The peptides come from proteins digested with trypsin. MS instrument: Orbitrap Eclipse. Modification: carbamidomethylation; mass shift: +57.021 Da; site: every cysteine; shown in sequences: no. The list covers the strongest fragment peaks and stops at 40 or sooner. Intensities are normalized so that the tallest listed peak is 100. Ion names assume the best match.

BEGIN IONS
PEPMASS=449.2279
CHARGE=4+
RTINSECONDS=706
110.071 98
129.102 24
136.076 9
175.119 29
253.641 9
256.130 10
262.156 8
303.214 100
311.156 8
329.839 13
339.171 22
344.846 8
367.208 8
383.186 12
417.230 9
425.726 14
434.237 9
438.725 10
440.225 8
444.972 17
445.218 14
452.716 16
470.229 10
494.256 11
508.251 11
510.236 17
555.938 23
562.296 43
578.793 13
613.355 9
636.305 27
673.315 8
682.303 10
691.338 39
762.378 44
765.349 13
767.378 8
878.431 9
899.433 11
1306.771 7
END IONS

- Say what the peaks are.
  110.071 → imm. H
175.119 → y1
253.641 → b5-NH3^2
256.130 → b3-NH3
262.156 → b5^2
303.214 → y2
311.156 → b6-NH3^2
344.846 → b10^3
383.186 → b8-NH3^2
444.972 → precursor-NH3^4
470.229 → y13^3
508.251 → b10-NH3^2
555.938 → y16^3
562.296 → y5
578.793 → y11^2
636.305 → y12^2
691.338 → y6
762.378 → y7
765.349 → b8-NH3
878.431 → b9-NH3
899.433 → y8

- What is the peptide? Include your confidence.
  KGSLHDSGLHAEGSDKR 99%

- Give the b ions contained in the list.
  b5 and b10.